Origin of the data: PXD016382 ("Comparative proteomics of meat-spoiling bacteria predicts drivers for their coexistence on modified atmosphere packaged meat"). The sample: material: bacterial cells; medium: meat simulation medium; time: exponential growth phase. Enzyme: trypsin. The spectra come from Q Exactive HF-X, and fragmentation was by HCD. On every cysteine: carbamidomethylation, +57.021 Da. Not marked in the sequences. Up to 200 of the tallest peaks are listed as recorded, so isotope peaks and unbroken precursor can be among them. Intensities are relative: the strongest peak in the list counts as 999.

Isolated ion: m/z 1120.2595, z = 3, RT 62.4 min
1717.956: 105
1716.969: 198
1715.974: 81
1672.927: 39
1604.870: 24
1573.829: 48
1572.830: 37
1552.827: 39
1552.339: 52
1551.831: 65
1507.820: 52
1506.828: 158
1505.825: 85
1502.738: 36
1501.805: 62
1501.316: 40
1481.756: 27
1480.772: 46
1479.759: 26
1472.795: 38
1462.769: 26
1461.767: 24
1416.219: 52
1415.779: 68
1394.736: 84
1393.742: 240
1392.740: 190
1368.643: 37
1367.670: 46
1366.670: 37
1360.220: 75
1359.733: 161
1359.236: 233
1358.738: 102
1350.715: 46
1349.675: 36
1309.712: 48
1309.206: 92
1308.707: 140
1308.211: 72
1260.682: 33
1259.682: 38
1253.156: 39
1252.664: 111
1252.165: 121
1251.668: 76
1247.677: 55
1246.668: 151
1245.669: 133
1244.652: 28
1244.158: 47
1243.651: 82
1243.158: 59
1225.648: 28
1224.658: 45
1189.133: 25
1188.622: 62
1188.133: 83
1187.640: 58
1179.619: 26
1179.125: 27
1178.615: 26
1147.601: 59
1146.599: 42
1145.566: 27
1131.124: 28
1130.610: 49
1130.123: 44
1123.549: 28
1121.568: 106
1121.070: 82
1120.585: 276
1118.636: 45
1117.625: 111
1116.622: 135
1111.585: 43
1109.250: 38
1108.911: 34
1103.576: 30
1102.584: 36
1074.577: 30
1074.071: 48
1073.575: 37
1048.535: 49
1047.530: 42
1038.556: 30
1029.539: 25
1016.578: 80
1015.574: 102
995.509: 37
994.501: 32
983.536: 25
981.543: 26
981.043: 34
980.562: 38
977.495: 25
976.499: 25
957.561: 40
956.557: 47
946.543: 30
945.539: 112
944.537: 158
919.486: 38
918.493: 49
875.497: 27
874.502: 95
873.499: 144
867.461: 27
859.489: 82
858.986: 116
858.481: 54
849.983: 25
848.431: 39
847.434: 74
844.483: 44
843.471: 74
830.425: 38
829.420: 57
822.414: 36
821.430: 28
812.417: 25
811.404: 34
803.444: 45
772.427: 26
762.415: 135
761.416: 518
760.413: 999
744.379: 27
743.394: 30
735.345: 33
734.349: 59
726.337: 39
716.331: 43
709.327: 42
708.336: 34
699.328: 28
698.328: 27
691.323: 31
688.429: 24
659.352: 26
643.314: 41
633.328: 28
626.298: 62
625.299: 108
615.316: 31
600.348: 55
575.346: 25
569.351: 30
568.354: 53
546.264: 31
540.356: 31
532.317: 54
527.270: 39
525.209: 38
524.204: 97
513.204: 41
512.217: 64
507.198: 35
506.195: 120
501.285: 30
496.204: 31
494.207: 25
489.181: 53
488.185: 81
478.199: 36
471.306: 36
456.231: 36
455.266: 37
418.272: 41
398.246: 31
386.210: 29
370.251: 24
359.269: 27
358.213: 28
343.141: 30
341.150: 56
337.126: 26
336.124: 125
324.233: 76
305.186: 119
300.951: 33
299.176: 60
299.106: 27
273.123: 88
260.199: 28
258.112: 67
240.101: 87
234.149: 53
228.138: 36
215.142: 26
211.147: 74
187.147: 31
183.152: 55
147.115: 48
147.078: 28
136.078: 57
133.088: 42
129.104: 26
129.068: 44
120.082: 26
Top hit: EQTGNLTIQDLADLIEGSHVIQEQHTEVLK (90%)
PTMs: none
Elemental formula: C144H236N40O52
Error: +15.3 ppm
From protein: UDP-N-acetylmuramate--L-alanine ligase (murC, A0A1D2KZZ0)
Organism: Brochothrix thermosphacta
Observed mass: 3357.757 Da
Residues the ladder does not order: E1-Q2, T3-L6, A12-I15, G17-V20, E23-E27
Assignments: 1359.236 = y24++ isotope | 1359.733 = y24++ 2nd isotope | 1308.707 = y23++ isotope | 1252.165 = y22++ isotope | 1252.664 = y22++ 2nd isotope | 625.299 = b6-H2O | 1358.738 = y24++ | 1309.206 = y23++ 2nd isotope | 240.101 = b2-H2O | 1188.133 = y21++ isotope | 1243.651 = y22-NH3++ isotope | 1251.668 = y22++ | 1308.211 = y23++ | 258.112 = b2 | 512.217 = b5-H2O | 626.298 = b6-H2O isotope | 1243.158 = y22-NH3++ | 1187.640 = y21++ | 341.150 = b3-H2O | 1074.071 = y19++ isotope | 147.115 = y1 | 1309.712 = y23++ 3rd isotope | 1244.158 = y22-NH3++ 2nd isotope | 1224.658 = y10 | 1130.123 = y20++ | 1111.585 = y9 | 513.204 = b5-NH3 | 643.314 = b6 | 1253.156 = y22++ 3rd isotope | 1073.575 = y19++ | 615.316 = a6 | 1074.577 = y19++ 2nd isotope | 1244.652 = y22-NH3++ 3rd isotope | 260.199 = y2 | 867.461 = y15++ | 359.269 = y3 | 1179.125 = y21-H2O++ isotope | 129.104 = y1-H2O | 1178.615 = y21-H2O++ | 1179.619 = y21-H2O++ 2nd isotope | 1029.539 = y18-NH3++ | 983.536 = y8 | 1604.870 = y14